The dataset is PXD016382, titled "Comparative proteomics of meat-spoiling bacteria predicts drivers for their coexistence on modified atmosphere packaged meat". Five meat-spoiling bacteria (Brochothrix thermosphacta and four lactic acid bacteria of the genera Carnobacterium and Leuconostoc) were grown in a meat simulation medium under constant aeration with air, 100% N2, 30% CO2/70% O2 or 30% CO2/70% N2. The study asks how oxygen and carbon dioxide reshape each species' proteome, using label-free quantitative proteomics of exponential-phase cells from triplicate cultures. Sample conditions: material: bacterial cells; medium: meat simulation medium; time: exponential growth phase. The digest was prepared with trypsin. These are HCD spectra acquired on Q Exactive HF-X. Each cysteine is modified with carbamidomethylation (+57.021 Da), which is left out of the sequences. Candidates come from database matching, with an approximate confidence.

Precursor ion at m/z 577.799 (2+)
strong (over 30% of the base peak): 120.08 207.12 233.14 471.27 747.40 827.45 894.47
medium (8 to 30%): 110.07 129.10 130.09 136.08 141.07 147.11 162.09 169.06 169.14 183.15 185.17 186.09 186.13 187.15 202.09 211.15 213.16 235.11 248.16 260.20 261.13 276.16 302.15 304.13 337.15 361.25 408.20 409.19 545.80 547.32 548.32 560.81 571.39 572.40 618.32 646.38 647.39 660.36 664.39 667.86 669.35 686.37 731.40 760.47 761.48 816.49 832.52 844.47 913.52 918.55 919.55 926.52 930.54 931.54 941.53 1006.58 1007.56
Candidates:
- M[Oxidation]LFSGDEVLK 95%
Formula: C51H83N11O17S
Monoisotopic mass: 1153.5689 Da
Explained intensity: 37%
Bond coverage: 6 of 9
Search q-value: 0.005
Observed mass: 1153.583 Da
Order not fixed by the main ion series: G5-V8
Interpreted peaks:
- y1 +K, 147.11
- y2 +L, 260.20
- y6, 660.36
- y7 +S, 747.40
- y8 +F, 894.47
- y9 +L, 1007.56
- b2 +M[Oxidation]L, 261.13
- b3 +F, 408.20
- y1-H2O, 129.10
- y1-NH3, 130.09
- a2, 233.14
- precursor-CH4SO^2, 545.80
- imm. F, 120.08